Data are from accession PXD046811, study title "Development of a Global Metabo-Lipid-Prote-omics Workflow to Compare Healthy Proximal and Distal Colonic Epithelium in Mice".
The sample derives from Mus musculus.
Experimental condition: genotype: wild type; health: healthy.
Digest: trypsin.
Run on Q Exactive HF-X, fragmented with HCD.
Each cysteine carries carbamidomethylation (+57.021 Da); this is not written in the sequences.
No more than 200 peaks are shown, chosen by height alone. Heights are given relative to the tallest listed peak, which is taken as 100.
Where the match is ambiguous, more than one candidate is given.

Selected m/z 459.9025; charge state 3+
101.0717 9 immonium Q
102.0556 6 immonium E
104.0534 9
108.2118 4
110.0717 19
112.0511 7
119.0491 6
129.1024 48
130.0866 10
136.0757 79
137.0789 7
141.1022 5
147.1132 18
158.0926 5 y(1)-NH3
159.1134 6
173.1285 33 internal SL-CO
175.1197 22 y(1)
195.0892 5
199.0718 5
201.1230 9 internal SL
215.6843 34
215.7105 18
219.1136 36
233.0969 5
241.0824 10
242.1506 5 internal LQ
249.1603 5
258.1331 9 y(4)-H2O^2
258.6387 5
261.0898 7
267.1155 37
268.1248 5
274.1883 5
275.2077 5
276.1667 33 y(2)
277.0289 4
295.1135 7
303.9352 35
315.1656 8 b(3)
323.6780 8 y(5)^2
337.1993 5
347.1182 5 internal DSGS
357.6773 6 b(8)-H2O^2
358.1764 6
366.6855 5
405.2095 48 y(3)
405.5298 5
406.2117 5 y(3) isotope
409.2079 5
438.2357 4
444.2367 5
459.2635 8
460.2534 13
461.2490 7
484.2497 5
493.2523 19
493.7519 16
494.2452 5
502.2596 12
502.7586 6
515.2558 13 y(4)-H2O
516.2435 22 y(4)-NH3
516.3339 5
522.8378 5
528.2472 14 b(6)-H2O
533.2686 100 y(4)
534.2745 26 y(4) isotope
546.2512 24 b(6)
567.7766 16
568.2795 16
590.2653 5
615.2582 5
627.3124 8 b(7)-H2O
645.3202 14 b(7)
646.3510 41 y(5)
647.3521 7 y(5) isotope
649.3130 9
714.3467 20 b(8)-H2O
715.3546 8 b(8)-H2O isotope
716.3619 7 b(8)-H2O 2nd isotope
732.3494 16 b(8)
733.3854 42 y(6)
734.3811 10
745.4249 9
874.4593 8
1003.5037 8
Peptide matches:
#1 AKDSGSVSLQETR | firm, 98%
PTMs: none | Elemental formula: C55H96N18O23 | Theoretical neutral mass: 1376.6896 Da | Mass error: -2.8 ppm | Matched intensity: 46% | Cleavages seen: 8 of 12 | Protein match: STE20-like serine/threonine-protein kinase (Slk, O54988) | Location: 772-784 | Organism: Mus musculus | Measured neutral mass: 1376.686 Da | Residues the ladder does not order: A1-D3, S4-S6